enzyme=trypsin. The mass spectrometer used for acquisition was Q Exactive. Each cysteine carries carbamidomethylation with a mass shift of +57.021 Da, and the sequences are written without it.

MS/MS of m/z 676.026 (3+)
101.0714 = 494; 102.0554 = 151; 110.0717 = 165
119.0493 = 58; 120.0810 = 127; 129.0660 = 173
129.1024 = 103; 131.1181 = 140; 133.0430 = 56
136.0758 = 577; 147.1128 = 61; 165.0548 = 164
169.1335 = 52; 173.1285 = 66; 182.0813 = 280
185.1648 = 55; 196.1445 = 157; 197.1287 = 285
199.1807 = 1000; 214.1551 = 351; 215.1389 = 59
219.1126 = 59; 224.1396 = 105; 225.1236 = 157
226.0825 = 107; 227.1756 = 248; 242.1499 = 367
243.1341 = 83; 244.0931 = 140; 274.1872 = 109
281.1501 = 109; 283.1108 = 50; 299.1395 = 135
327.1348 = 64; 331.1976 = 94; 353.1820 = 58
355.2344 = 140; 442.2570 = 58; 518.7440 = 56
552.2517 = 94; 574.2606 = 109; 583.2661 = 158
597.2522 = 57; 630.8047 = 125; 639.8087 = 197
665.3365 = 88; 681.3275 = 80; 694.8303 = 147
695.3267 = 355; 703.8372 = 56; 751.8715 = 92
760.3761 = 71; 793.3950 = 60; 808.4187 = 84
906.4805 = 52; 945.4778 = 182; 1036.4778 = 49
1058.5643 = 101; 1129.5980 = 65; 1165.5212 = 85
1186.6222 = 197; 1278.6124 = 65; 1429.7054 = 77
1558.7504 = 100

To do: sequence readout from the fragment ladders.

Precursor neutral mass is 2025.056 Da (m/z 676.026, charge state 3+).

y-ion ladder, read starting at the C-terminus, from H2O plus a proton (19.018):
y1 182.0813: +163.0635 = Y
y2 281.1501: +99.0688 = V
y? 808.4187: +527.2686 = an unassigned stretch
y? 945.4778: +137.0591 = H
y? 1058.5643: +113.0865 = L/I
y? 1129.5980: +71.0337 = A
y? 1186.6222: +57.0242 = G
y? 1429.7054: +243.0832 = a gap (could be D + Q, or E + N, or G + W, in either order)
y? 1558.7504: +129.0450 = E
Intact peptide (MH+) less the final y ion: 467.31 = an unassigned stretch

b-ion series, N-terminus onward, starting at 1.007 (a proton):
b2 227.1756: +226.1683 = maybe L/I + L/I
b3 355.2344: +128.0588 = Q

Given the precursor mass, the b ion at 355.2344 and the y ion at 1558.7504 break bonds that are 113.09 apart: L/I

Reading, N- to C-terminus: [gap 226.1683]QLE[gap 243.0832]GALH[gap 527.2686]VY (unresolved stretches are given as masses). Mass does not tell L from I, so L stands for either.

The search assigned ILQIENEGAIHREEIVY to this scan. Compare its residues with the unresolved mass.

226.1683 = IL (calculated 226.168)
243.0832 = NE (calculated 243.086)
527.2686 = REEI (calculated 527.270)
Its calculated mass is 2025.053 Da, and the precursor gives 2025.056.

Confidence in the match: confident
Ions assigned:
ion	m/z
immonium Q	101.0714
immonium E	102.0554
immonium H	110.0717
immonium Y	136.0758
y1	182.0813
a2	199.1807
b2	227.1756
internal-GAI	242.1499
y2	281.1501
b3	355.2344
internal-HREE	552.2517
y6	808.4187
y7	945.4778
y8	1058.5643
y9	1129.5980
y10	1186.6222
y12	1429.7054
y13	1558.7504